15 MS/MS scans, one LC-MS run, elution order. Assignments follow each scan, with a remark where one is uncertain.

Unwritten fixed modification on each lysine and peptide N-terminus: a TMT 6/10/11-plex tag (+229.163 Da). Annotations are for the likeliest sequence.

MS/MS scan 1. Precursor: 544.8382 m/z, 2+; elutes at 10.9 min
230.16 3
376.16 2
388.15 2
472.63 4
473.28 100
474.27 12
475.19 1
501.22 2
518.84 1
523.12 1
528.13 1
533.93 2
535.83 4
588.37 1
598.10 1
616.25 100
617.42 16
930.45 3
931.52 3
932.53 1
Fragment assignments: none made
Proposed peptides: unknown

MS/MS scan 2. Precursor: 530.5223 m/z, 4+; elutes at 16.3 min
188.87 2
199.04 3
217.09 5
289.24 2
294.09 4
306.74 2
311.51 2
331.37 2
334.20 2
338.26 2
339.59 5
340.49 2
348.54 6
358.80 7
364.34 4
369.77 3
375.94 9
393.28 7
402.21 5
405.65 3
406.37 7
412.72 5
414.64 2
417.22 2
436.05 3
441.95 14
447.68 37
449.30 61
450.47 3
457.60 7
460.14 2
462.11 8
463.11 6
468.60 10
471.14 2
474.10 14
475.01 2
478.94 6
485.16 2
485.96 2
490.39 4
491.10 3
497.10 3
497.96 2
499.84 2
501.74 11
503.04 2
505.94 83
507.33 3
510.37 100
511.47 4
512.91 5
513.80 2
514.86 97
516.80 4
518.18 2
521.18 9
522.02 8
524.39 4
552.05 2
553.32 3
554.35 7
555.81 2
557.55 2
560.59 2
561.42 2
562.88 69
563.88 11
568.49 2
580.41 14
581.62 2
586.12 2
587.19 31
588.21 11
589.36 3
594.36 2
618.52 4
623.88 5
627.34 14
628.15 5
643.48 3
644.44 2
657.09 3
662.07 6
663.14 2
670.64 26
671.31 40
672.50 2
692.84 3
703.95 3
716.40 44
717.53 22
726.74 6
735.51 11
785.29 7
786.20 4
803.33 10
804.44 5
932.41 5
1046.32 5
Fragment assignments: none made
Proposed peptides: no peptide assigned

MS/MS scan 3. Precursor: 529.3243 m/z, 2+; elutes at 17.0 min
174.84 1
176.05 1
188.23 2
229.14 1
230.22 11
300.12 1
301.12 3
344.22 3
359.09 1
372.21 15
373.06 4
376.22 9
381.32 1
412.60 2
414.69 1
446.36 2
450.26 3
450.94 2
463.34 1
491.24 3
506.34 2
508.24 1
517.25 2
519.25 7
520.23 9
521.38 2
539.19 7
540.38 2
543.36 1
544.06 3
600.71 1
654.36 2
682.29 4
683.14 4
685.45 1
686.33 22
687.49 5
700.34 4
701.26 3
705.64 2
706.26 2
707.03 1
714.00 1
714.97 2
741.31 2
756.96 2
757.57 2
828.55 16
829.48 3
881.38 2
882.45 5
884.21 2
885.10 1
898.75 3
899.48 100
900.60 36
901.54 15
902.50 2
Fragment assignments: none made
Proposed peptides: unidentified

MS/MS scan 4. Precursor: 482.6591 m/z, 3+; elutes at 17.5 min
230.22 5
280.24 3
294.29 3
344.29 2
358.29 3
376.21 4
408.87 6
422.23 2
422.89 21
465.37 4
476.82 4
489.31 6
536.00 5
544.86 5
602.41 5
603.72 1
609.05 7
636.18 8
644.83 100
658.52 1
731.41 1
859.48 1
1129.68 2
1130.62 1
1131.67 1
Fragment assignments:
| m/z | ion |
|---|---|
| 376.21 | y1 +K |
| 489.31 | y2 +I |
| 602.41 | y3 +I |
| 544.86 | y6^2 +KAG |
| 422.89 | b4^2 |
| 358.29 | y1-18 |
| 476.82 | precursor-18^3 |
Proposed peptides: {"EKAGIIK": 0.60, "EKAGLLK": 0.30}
The sequence fits with Ile and with Leu.

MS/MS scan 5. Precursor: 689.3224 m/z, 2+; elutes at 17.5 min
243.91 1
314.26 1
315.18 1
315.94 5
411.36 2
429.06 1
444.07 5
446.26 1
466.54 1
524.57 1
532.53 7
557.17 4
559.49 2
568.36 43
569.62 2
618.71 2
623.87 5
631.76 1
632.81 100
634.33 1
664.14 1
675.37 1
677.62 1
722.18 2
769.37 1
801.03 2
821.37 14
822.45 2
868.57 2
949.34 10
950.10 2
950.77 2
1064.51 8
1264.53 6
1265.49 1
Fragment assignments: none made
Proposed peptides: unassigned

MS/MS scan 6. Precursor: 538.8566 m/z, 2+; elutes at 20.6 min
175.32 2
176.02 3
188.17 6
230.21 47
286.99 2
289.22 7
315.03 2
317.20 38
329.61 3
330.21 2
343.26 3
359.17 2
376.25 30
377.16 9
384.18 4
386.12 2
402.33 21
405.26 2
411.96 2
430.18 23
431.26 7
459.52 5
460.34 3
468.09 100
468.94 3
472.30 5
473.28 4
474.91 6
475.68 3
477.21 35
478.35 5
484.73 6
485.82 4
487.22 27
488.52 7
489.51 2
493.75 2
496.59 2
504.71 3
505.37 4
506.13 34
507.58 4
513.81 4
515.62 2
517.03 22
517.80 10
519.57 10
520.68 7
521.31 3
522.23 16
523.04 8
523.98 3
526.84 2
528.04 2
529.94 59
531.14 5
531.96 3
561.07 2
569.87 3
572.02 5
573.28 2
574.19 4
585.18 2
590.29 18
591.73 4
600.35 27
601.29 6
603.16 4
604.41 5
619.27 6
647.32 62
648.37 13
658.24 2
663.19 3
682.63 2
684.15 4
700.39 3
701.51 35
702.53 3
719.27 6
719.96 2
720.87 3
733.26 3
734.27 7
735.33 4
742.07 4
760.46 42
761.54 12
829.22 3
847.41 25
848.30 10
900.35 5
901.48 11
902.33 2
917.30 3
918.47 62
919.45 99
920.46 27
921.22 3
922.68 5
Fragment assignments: none made
Proposed peptides: unidentified

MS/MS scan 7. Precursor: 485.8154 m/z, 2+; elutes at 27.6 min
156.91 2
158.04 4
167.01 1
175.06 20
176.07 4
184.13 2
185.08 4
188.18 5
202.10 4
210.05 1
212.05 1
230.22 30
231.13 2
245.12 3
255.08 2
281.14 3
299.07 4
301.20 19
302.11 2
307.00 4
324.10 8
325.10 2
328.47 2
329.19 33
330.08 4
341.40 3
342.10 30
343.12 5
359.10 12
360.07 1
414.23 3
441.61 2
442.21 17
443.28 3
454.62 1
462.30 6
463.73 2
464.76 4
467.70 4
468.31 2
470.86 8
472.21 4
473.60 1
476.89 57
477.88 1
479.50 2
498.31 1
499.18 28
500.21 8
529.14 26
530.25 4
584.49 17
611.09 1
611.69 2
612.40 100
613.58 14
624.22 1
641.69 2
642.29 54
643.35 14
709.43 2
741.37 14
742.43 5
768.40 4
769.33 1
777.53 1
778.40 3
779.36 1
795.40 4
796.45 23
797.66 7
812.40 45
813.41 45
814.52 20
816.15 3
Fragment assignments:
| m/z | ion |
|---|---|
| 175.06 | y1 +R |
| 359.10 | y3 +PS |
| 472.21 | y4 +L |
| 529.14 | y5 +G |
| 642.29 | y6 +L |
| 329.19 | b1 +V |
| 442.21 | b2 +L |
| 499.18 | b3 +G |
| 612.40 | b4 +L |
| 709.43 | b5 +P |
| 796.45 | b6 +S |
| 158.04 | y1-17 |
| 245.12 | y2-17 |
| 342.10 | y3-17 |
| 778.40 | b6-18 |
| 301.20 | a1 |
| 414.23 | a2 |
| 768.40 | a6 |
| 476.89 | precursor-18^2 |
| 360.07 | y3 13C |
| 443.28 | b2 13C |
| 500.21 | b3 13C |
| 530.25 | y5 13C |
| 613.58 | b4 13C |
| 643.35 | y6 13C |
| 779.36 | b6-18 13C |
Proposed peptides: {"VLGLPSR": 0.90}
Calculated mass: 969.6174 Da
Matched intensity: 62%

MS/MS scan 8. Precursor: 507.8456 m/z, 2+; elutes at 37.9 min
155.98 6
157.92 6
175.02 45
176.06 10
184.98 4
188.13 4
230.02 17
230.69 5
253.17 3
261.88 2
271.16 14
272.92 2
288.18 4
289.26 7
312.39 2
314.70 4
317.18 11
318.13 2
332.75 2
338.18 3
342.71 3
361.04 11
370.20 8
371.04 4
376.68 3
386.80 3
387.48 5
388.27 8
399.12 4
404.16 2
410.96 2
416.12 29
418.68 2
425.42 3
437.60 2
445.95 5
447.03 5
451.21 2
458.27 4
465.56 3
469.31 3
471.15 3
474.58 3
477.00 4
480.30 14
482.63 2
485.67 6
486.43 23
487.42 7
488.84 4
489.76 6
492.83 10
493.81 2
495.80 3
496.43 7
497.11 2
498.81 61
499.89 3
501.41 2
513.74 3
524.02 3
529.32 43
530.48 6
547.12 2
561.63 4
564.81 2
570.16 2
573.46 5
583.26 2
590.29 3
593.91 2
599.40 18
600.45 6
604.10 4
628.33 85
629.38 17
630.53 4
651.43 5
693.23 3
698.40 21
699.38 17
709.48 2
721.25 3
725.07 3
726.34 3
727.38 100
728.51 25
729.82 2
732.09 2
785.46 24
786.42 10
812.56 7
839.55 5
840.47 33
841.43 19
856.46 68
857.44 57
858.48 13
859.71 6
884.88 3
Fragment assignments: none made
Proposed peptides: unknown

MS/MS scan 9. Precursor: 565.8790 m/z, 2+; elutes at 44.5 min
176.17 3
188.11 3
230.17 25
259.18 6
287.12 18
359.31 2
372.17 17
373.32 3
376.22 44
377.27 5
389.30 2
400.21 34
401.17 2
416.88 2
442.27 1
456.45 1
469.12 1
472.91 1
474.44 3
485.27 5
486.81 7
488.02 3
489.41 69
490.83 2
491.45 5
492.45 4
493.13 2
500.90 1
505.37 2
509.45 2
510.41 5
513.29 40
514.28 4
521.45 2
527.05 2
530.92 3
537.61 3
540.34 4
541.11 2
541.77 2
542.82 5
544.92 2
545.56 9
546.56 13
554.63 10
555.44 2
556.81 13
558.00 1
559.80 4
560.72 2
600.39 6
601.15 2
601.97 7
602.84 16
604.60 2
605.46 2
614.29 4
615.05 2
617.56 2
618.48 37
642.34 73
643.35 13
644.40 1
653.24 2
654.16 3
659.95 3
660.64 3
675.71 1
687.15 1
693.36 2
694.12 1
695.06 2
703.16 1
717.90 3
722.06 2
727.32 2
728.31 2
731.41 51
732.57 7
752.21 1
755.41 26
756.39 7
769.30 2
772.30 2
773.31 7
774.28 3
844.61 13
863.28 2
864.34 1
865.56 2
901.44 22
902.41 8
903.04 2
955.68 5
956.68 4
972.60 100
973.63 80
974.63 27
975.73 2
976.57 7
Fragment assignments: none made
Proposed peptides: no confident match

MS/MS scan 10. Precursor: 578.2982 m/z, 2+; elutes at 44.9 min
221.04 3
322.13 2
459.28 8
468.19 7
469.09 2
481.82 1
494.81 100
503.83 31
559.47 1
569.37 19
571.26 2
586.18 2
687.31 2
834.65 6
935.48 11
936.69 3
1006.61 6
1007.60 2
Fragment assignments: none made
Proposed peptides: unidentified

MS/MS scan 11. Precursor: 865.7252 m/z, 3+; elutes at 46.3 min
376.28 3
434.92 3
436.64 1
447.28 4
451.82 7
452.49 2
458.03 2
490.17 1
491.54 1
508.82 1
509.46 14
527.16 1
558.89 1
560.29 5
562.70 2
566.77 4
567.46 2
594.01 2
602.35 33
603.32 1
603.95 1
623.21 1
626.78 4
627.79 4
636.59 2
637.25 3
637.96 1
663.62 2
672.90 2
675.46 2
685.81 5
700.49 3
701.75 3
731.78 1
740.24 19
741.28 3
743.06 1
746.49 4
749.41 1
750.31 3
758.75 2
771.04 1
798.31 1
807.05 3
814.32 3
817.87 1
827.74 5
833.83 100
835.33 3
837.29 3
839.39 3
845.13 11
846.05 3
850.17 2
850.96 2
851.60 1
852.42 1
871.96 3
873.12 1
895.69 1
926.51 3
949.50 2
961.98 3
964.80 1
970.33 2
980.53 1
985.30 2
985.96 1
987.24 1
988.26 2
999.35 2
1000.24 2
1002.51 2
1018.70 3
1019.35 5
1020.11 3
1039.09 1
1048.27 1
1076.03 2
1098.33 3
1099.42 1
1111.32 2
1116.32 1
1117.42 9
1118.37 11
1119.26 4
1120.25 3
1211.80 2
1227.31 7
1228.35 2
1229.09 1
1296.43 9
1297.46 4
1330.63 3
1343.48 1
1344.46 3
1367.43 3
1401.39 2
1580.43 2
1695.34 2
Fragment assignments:
| m/z | ion |
|---|---|
| 434.92 | y8^2 |
| 1098.33 | y10 +VM |
| 626.78 | y12^2 +GP |
| 1118.37 | y20^2 |
| 1117.42 | b7 |
| 740.24 | y14^2 or b11-18^2 |
| 1099.42 | y10 13C |
Proposed peptides: {"MFDYTDDPEGPVMPGSHSVER": 0.85}
Calculated mass: 2594.1620 Da
Matched intensity: 12%

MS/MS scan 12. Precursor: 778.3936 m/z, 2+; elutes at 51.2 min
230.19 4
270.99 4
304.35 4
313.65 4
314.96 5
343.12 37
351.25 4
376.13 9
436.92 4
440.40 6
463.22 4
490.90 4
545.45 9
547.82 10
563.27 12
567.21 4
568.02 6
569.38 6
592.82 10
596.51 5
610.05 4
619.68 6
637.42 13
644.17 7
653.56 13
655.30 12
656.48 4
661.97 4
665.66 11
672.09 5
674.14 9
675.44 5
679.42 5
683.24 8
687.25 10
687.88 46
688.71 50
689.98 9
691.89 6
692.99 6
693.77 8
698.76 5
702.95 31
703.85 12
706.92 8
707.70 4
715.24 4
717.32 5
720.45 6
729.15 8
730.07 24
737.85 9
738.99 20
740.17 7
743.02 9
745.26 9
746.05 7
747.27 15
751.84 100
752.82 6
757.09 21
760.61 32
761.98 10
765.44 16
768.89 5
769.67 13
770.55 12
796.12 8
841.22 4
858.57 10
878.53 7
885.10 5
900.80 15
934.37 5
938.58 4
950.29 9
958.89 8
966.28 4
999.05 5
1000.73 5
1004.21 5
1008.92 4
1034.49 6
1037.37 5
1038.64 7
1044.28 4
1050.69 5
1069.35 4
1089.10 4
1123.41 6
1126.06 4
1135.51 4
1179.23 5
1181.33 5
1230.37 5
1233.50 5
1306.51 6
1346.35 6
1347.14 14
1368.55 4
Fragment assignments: none made
Proposed peptides: no peptide assigned

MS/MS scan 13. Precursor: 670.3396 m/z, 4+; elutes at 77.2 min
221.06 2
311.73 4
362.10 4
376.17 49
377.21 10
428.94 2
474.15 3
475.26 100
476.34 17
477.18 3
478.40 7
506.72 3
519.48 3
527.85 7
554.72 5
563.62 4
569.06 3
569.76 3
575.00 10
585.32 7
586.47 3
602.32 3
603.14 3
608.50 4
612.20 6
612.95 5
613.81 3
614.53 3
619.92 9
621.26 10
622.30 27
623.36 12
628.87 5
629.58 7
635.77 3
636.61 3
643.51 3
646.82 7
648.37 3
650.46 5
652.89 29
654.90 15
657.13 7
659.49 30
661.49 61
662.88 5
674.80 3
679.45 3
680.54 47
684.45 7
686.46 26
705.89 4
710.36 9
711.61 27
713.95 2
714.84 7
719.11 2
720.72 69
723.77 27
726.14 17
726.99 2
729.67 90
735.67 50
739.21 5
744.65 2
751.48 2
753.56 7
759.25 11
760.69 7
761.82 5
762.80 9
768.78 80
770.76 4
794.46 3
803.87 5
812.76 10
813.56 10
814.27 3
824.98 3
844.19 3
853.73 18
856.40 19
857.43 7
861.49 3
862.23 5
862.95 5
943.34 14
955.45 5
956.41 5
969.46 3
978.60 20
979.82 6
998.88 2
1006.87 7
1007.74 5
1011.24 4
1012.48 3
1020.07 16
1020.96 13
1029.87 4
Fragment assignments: none made
Proposed peptides: not identified

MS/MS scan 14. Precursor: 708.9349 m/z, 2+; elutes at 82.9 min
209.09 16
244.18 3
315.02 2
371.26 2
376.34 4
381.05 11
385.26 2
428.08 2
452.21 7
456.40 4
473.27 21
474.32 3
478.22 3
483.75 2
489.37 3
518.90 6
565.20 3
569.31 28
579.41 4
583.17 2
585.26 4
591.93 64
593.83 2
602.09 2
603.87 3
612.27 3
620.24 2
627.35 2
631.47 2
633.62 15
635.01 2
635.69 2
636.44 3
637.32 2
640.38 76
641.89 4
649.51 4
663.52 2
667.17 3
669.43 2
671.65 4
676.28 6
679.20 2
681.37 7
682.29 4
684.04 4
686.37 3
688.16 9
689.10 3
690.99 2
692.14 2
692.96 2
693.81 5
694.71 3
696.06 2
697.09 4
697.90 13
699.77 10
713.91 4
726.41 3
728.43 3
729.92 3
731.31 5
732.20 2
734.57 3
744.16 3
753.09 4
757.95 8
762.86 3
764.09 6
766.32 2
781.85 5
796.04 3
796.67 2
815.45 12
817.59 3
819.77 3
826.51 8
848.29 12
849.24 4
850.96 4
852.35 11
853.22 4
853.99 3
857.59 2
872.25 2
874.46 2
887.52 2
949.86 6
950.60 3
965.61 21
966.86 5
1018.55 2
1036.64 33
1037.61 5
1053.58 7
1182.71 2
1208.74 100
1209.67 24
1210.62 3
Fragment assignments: none made
Proposed peptides: no reliable match

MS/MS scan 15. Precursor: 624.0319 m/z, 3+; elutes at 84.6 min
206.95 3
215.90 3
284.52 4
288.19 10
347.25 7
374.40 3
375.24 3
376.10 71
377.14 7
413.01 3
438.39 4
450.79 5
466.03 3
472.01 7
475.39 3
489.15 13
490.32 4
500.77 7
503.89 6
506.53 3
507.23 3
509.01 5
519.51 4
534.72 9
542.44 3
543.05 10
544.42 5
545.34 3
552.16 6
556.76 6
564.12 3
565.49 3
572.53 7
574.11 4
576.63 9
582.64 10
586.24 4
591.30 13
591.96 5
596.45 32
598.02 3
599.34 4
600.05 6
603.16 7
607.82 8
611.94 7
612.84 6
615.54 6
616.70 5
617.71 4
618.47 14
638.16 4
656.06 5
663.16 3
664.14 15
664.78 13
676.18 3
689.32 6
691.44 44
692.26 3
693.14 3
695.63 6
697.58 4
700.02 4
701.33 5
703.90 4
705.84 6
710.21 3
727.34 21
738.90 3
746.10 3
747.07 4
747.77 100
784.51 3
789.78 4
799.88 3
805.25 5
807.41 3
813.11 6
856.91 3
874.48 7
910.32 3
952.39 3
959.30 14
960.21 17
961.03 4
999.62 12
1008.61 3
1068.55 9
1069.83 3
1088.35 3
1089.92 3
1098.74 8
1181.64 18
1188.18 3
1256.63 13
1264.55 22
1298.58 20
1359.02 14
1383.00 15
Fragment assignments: none made
Proposed peptides: no reliable match

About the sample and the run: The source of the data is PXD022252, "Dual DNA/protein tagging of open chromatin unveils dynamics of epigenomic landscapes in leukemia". The sample comes from Homo sapiens. Experimental condition: material: nuclear lysate; extract: streptavidin enrichment of biotin-tagged chromatin proteins. The proteins underwent trypsin digestion. The peptide ions were fragmented by CID; the mass spectrometer was LTQ Orbitrap. The fragment scans are low resolution (about ±0.5 m/z).